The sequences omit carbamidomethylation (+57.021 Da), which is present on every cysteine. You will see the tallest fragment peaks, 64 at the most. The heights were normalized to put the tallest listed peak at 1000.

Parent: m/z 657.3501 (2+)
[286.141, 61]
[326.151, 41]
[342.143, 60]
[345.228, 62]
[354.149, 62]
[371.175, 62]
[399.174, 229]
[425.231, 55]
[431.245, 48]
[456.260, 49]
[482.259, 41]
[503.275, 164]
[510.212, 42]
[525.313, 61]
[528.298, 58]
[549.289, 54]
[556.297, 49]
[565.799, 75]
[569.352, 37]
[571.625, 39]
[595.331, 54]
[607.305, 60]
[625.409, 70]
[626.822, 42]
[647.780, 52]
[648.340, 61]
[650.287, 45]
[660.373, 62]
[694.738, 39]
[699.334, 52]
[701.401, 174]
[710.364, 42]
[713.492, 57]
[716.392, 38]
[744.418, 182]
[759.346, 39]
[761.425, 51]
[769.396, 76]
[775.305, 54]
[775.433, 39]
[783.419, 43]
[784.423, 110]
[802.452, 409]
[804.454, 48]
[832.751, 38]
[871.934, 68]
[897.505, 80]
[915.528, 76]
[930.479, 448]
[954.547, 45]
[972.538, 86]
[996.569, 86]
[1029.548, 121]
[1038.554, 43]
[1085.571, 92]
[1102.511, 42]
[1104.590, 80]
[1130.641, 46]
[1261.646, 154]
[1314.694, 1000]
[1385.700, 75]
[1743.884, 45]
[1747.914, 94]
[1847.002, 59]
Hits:
1. LN[Ammonia-loss]MGITDLQGLR - tentative
Precursor neutral mass: 1312.686 Da
Fragment assignments: y3 = 345.228, y6 = 701.401, y7 = 802.452, y8 = 915.528, b4 = 399.174, y4-NH3 = 456.260, y5-NH3 = 569.352, y9-H2O = 954.547, y10-H2O = 1085.571, parent-H2O++ = 648.340

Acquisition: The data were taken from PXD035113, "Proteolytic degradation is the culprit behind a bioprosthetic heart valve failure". The sample was taken from Homo sapiens. Protease for the digest: trypsin. Mass spectrometer: maXis.